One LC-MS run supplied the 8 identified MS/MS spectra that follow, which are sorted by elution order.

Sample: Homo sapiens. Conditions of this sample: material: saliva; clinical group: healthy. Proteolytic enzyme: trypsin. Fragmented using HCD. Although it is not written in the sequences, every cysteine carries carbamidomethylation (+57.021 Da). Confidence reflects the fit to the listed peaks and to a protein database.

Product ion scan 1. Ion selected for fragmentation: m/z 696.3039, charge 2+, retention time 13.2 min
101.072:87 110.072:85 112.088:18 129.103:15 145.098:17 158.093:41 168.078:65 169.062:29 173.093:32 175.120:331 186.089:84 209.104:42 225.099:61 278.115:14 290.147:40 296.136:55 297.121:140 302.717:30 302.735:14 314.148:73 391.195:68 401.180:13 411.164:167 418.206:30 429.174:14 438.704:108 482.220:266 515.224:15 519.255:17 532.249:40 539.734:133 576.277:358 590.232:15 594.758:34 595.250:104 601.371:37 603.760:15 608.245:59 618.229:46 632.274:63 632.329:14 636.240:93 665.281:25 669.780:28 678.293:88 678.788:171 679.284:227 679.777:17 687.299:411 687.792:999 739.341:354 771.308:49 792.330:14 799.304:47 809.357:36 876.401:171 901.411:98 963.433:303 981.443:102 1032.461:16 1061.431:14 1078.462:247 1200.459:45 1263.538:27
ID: QGQN(deam)SHYGQTDR
Match confidence: secure
Modified residues: deamidation on N4
Precursor mass error: +5.1 ppm
Measured neutral mass: 1390.593 Da
Residues the ladder does not order: none
Identified fragments: 101.072 -> a1, 110.072 -> H immonium, 112.088 -> R-NH3 immonium, 158.093 -> a2, 168.078 -> b2-H2O, 169.062 -> b2-NH3, 175.120 -> y1, 186.089 -> b2, 225.099 -> int. SH, 290.147 -> y2, 296.136 -> b3-H2O, 297.121 -> b3-NH3, 314.148 -> b3, 391.195 -> y3, 401.180 -> a4, 411.164 -> b4-H2O, 429.174 -> b4, 438.704 -> y7++, 482.220 -> y8++, 519.255 -> y4, 539.734 -> y9++, 576.277 -> y5, 594.758 -> y10-H2O++, 595.250 -> y10-NH3++, 603.760 -> y10++, 632.274 -> y11++, 636.240 -> b6-NH3, 687.299 -> p-H2O++, 687.792 -> p-NH3++, 739.341 -> y6, 799.304 -> b7-NH3, 876.401 -> y7, 963.433 -> y8, 1061.431 -> y9-NH3, 1078.462 -> y9, 1200.459 -> b11-NH3, 1263.538 -> y11

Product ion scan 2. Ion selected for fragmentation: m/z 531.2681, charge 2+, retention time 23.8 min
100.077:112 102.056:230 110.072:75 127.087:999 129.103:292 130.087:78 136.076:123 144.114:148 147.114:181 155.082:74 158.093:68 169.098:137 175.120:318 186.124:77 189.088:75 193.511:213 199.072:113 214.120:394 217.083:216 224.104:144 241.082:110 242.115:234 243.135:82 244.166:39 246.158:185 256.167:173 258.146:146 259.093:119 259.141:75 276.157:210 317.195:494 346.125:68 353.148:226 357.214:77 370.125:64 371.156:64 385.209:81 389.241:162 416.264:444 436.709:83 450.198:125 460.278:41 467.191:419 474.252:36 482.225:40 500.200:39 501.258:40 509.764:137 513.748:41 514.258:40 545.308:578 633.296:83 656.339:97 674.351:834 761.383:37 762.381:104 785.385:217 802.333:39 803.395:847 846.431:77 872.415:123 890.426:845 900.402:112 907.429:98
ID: (carb)-KSEEEVAAR
Match confidence: secure
Modified residues: carbamylation on the N-terminus
Precursor mass error: +6.3 ppm
Measured neutral mass: 1060.522 Da
Residues the ladder does not order: none
Identified fragments: 102.056 -> E immonium, 144.114 -> a1, 158.093 -> y1-NH3, 175.120 -> y1, 189.088 -> int. SE-CO, 199.072 -> int. SE-H2O, 217.083 -> int. SE, 241.082 -> int. EE-H2O, 242.115 -> b2-NH3, 246.158 -> y2, 259.093 -> int. EE, 259.141 -> b2, 317.195 -> y3, 346.125 -> int. SEE, 371.156 -> b3-NH3, 416.264 -> y4, 436.709 -> y8-H2O++, 500.200 -> b4-NH3, 545.308 -> y5, 656.339 -> y6-H2O, 674.351 -> y6, 785.385 -> y7-H2O, 803.395 -> y7, 872.415 -> y8-H2O, 890.426 -> y8

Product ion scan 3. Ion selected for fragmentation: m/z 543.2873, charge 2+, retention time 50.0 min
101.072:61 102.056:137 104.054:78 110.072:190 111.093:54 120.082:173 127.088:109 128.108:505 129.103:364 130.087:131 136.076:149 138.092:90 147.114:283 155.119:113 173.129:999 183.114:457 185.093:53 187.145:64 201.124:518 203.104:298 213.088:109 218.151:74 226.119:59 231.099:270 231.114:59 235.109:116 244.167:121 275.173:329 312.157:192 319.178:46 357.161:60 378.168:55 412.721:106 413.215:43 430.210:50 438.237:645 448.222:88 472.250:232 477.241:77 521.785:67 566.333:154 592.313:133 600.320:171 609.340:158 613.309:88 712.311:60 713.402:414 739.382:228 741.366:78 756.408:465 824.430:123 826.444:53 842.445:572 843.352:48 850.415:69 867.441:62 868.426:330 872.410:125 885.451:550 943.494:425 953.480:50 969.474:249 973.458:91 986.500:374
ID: (carb)-VTEFKYGAK
Match confidence: probable
Modified residues: carbamylation on the N-terminus
Precursor mass error: +4.4 ppm
Measured neutral mass: 1084.560 Da
Residues the ladder does not order: none
Identified fragments: 102.056 -> E immonium, 120.082 -> F immonium, 129.103 -> y1-H2O, 130.087 -> y1-NH3, 136.076 -> Y immonium, 147.114 -> y1, 201.124 -> y2-NH3, 218.151 -> y2, 226.119 -> b2-H2O, 275.173 -> y3, 378.168 -> int. TEF, 412.721 -> y7-H2O++, 413.215 -> y7-NH3++, 438.237 -> y4, 472.250 -> y8++, 566.333 -> y5, 713.402 -> y6, 824.430 -> y7-H2O, 842.445 -> y7, 850.415 -> b7-H2O, 868.426 -> b7, 943.494 -> y8

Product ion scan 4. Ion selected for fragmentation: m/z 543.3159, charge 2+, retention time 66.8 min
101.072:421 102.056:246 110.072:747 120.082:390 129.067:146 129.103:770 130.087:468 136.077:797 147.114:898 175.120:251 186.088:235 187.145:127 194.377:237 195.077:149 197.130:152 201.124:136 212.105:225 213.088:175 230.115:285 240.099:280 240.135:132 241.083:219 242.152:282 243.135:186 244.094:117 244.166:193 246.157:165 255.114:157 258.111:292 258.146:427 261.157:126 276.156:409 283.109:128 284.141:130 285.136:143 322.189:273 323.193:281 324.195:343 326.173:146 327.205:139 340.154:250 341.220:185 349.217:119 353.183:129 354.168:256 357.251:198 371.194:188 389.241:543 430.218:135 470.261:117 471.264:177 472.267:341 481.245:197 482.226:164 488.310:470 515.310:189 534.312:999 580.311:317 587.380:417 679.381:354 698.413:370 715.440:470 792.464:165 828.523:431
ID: QEIQVVLEK
Match confidence: secure
Modified residues: none
Precursor mass error: +4.1 ppm
Measured neutral mass: 1084.617 Da
Residues the ladder does not order: Q1-E2
Identified fragments: 101.072 -> a1, 102.056 -> E immonium, 129.103 -> y1-H2O, 130.087 -> y1-NH3, 147.114 -> y1, 230.115 -> a2, 240.099 -> b2-H2O, 241.083 -> b2-NH3, 242.152 -> int. IQ, 243.135 -> int. EI, 258.111 -> b2, 258.146 -> y2-H2O, 276.156 -> y2, 327.205 -> int. QVV, 341.220 -> int. IQV, 349.217 -> y6-H2O++, 353.183 -> b3-H2O, 354.168 -> b3-NH3, 371.194 -> b3, 389.241 -> y3, 470.261 -> int. EIQV, 481.245 -> b4-H2O, 482.226 -> b4-NH3, 488.310 -> y4, 534.312 -> p-H2O++, 580.311 -> b5-H2O, 587.380 -> y5, 679.381 -> b6-H2O, 698.413 -> y6-NH3, 715.440 -> y6, 792.464 -> b7-H2O, 828.523 -> y7

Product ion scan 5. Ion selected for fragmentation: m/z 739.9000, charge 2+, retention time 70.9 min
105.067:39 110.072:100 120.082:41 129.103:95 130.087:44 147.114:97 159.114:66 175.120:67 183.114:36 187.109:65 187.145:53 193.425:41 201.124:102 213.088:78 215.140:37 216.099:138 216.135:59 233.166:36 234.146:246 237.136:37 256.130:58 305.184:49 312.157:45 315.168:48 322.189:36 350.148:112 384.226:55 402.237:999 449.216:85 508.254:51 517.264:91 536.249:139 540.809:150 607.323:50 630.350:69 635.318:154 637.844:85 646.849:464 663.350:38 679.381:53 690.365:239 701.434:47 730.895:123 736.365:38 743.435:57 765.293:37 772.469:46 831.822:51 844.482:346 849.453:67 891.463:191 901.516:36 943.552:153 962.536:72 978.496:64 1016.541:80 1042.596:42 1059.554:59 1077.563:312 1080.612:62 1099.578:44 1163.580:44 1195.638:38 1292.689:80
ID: VSPDHVTLLDPASK
Match confidence: secure
Modified residues: none
Precursor mass error: +5.3 ppm
Measured neutral mass: 1477.785 Da
Residues the ladder does not order: none
Identified fragments: 110.072 -> H immonium, 129.103 -> y1-H2O, 130.087 -> y1-NH3, 147.114 -> y1, 159.114 -> a2, 183.114 -> int. VT-H2O, 187.109 -> b2, 187.145 -> int. TL-CO, 201.124 -> int. VT, 213.088 -> int. PD, 215.140 -> int. TL, 216.135 -> y2-H2O, 234.146 -> y2, 237.136 -> int. HV, 256.130 -> int. PAS, 305.184 -> y3, 350.148 -> int. PDH, 384.226 -> y4-H2O, 402.237 -> y4, 449.216 -> int. PDHV, 508.254 -> a5, 517.264 -> y5, 536.249 -> b5, 540.809 -> y10++, 607.323 -> a6, 630.350 -> y6, 635.318 -> b6, 637.844 -> y12-H2O++, 646.849 -> y12++, 663.350 -> int. PDHVTL, 690.365 -> y13++, 730.895 -> p-H2O++, 736.365 -> b7, 743.435 -> y7, 844.482 -> y8, 849.453 -> b8, 943.552 -> y9, 962.536 -> b9, 1059.554 -> b10-H2O, 1077.563 -> b10, 1080.612 -> y10, 1195.638 -> y11, 1292.689 -> y12

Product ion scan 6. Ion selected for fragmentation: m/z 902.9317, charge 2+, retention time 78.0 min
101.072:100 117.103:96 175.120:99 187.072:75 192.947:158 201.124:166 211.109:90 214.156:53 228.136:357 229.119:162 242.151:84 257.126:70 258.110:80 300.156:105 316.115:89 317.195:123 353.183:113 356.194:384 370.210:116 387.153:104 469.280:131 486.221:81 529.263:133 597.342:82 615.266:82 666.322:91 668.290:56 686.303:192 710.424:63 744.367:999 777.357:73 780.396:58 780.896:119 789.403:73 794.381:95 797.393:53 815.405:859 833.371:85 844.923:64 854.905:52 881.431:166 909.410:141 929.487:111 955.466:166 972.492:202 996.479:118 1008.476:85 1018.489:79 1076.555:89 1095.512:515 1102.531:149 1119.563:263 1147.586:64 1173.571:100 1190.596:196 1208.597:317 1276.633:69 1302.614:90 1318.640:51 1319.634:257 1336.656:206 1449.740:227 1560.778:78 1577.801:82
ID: DLAGEEAFR(cit)APNTDAAR
Match confidence: secure
Modified residues: citrullination on R9
Precursor mass error: +5.6 ppm
Measured neutral mass: 1803.849 Da
Residues the ladder does not order: D1-L2, G4-E5, P11-D14
Identified fragments: 175.120 -> y1, 187.072 -> int. GE, 201.124 -> a2, 211.109 -> b2-H2O, 229.119 -> b2, 242.151 -> int. LAG, 258.110 -> int. AGE, 300.156 -> b3, 316.115 -> int. GEE, 317.195 -> y3, 387.153 -> int. AGEE, 486.221 -> b5, 615.266 -> b6, 668.290 -> b7-H2O, 686.303 -> b7, 744.367 -> y7, 797.393 -> y8-H2O, 815.405 -> y8, 833.371 -> b8, 955.466 -> y9-NH3, 972.492 -> y9, 1102.531 -> y10-NH3, 1119.563 -> y10, 1173.571 -> y11-NH3, 1190.596 -> y11, 1302.614 -> y12-NH3, 1319.634 -> y12

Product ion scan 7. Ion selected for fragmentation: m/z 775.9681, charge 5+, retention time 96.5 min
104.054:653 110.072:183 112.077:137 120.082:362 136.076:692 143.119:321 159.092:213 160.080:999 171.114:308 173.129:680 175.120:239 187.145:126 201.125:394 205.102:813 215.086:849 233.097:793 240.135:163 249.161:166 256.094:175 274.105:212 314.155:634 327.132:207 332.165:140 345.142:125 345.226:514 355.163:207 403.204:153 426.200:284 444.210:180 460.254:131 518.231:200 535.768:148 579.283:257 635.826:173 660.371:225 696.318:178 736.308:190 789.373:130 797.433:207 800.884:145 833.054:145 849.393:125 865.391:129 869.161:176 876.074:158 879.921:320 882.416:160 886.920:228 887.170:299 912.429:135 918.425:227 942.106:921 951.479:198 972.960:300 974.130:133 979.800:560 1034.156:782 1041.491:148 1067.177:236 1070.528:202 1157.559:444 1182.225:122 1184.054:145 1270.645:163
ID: MTVADGTVYIAQQMHFHWGGASSEISGSEHTVDGIR with an M+1 precursor
Match confidence: probable
Modified residues: none
Measured neutral mass: 3874.804 Da (M+1 peak)
Residues the ladder does not order: M1-T2, G6-T7, H15-F16, G19-E24, G27-E29, T31-V32, G34-I35
Identified fragments: 104.054 -> M immonium, 110.072 -> H immonium, 120.082 -> F immonium, 136.076 -> Y immonium, 143.119 -> int. VA-CO, 159.092 -> W immonium, 171.114 -> int. VA, 173.129 -> int. TV-CO, 175.120 -> y1, 201.125 -> int. TV, 205.102 -> a2, 215.086 -> b2-H2O, 233.097 -> b2, 256.094 -> int. DGT-H2O, 274.105 -> int. DGT, 314.155 -> b3-H2O, 332.165 -> b3, 345.142 -> int. ADGT, 345.226 -> y3, 403.204 -> b4, 460.254 -> y4, 518.231 -> b5, 535.768 -> y10++, 579.283 -> y11++, 635.826 -> y12++, 660.371 -> y6, 789.373 -> y22+++, 797.433 -> y7, 833.054 -> y23+++, 879.921 -> y18++, 918.425 -> y25+++, 942.106 -> y26+++, 972.960 -> y19++, 979.800 -> y27+++, 1034.156 -> y28+++, 1041.491 -> y20++, 1067.177 -> y29+++, 1070.528 -> y10, 1157.559 -> y11, 1270.645 -> y12

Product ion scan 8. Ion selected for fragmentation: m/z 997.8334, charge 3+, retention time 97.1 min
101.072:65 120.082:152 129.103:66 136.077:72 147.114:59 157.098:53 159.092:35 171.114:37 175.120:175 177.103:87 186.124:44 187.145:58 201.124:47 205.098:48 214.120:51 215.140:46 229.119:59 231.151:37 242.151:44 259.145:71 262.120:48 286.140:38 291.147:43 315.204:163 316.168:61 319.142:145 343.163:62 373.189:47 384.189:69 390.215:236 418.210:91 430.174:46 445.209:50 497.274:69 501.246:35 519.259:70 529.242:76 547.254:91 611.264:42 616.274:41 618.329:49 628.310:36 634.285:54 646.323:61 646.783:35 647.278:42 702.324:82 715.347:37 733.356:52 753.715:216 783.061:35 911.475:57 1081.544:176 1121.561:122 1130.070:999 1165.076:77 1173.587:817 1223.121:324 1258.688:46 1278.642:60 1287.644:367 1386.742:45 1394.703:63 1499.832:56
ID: GFGGVQ(deam)VSPPNENVAIHNPFRPWWER
Match confidence: probable
Modified residues: deamidation on Q6
Precursor mass error: +6.9 ppm
Measured neutral mass: 2990.478 Da
Residues the ladder does not order: G1-F2, P10-E12, N13-H17, N18-E25
Identified fragments: 120.082 -> F immonium, 129.103 -> int. GV-CO, 157.098 -> int. GV, 159.092 -> W immonium, 171.114 -> int. VA, 175.120 -> y1, 177.103 -> a2, 186.124 -> int. NV-CO, 201.124 -> int. VQ(deam)-CO, 205.098 -> b2, 214.120 -> int. NV, 229.119 -> int. VQ(deam), 262.120 -> b3, 286.140 -> int. GVQ(deam), 291.147 -> a4, 319.142 -> b4, 343.163 -> int. ENV, 390.215 -> a5, 418.210 -> b5, 519.259 -> a6, 529.242 -> b6-H2O, 547.254 -> b6, 618.329 -> a7, 628.310 -> b7-H2O, 646.323 -> b7, 715.347 -> b8-H2O, 733.356 -> b8, 911.475 -> y14++, 1081.544 -> y17++, 1121.561 -> y18-NH3++, 1130.070 -> y18++, 1165.076 -> y19-NH3++, 1223.121 -> y20++, 1278.642 -> y21-H2O++, 1287.644 -> y9